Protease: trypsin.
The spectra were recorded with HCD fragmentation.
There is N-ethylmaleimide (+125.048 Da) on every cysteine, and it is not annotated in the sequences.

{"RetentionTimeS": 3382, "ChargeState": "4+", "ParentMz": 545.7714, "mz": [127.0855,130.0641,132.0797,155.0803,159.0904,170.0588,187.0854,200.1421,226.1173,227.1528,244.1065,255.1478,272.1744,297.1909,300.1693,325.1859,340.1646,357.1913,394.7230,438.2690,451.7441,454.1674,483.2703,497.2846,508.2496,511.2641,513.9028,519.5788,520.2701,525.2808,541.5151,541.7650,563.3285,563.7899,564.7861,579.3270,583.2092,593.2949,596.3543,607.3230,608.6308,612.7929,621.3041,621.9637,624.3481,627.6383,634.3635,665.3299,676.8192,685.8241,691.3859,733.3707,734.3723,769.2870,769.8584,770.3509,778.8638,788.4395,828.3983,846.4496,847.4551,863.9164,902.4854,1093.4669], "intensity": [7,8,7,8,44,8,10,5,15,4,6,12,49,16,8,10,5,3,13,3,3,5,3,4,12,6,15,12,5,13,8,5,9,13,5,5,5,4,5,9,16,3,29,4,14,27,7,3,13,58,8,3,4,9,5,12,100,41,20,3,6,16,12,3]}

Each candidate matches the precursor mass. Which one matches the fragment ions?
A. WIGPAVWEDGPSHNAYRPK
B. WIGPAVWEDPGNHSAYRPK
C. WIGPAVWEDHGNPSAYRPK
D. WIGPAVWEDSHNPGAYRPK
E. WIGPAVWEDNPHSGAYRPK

D. The b and y ions that match come to 16 for A, 16 for B, 16 for C, 22 for D and 17 for E.

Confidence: very high
Fragment assignments: 127.0855 (int GP-28), 155.0803 (int GP), 159.0904 (immonium W), 226.1173 (int GPA), 272.1744 (a2), 300.1693 (b2), 325.1859 (int GPAV), 357.1913 (b3), 394.7230 (y7^2), 451.7441 (y8^2), 454.1674 (int DSHN), 497.2846 (a5), 519.5788 (y13^3), 520.2701 (y9^2), 525.2808 (b5), 541.5151 (prec-17^4), 541.7650 (prec-17^4 M+1), 563.3285 (y4), 563.7899 (y10^2), 596.3543 (a6), 608.6308 (y16^3), 612.7929 (y11-17^2), 621.3041 (y11^2), 624.3481 (b6), 627.6383 (y17^3), 634.3635 (y5), 665.3299 (y18^3), 676.8192 (y12-18^2), 685.8241 (y12^2), 691.3859 (y6), 769.8584 (y13-18^2), 770.3509 (y13-17^2), 778.8638 (y13^2), 788.4395 (y7), 828.3983 (y14^2), 863.9164 (y15^2), 902.4854 (y8)